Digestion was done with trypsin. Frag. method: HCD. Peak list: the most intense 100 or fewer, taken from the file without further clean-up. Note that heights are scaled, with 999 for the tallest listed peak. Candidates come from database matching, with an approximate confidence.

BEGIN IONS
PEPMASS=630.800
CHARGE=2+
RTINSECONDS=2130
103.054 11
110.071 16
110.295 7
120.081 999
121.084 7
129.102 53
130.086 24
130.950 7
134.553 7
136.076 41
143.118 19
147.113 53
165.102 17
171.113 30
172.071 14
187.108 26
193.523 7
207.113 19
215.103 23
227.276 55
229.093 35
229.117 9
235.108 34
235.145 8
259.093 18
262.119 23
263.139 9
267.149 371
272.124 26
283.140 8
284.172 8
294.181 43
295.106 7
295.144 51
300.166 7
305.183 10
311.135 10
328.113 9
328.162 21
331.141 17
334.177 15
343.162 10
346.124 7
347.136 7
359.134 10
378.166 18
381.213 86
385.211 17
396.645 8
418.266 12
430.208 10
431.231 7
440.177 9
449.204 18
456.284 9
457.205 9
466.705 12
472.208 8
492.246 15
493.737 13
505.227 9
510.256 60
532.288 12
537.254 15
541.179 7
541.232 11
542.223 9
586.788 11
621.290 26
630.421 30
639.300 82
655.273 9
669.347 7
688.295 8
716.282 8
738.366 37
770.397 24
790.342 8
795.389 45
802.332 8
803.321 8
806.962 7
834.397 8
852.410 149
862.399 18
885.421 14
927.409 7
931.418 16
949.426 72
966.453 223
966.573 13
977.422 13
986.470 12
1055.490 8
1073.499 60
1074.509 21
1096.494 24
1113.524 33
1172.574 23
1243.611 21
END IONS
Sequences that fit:
* FFNGGVEESFK (99%)
Modified residues: none
Chemical formula: C59H81N13O18
Share of listed intensity explained: 73%
Order taken from the database: none
Peak annotations: 147.113: y1 | 294.181: y2 | 381.213: y3 | 510.256: y4 | 639.300: y5 | 738.366: y6 | 795.389: y7 | 852.410: y8 | 966.453: y9 | 1113.524: y10 | 295.144: b2 | 129.102: y1-H2O | 130.086: y1-NH3 | 492.246: y4-H2O | 621.290: y5-H2O | 834.397: y8-H2O | 949.426: y9-NH3 | 267.149: a2 | 172.071: int NG | 207.113: int SF-CO | 229.093: int NGG | 229.117: int VE | 235.108: int SF | 259.093: int EE | 262.119: int FN | 328.113: int EES-H2O | 328.162: int NGGV | 343.162: int GGVE | 346.124: int EES | 120.081: imm F | 121.084: imm F isotope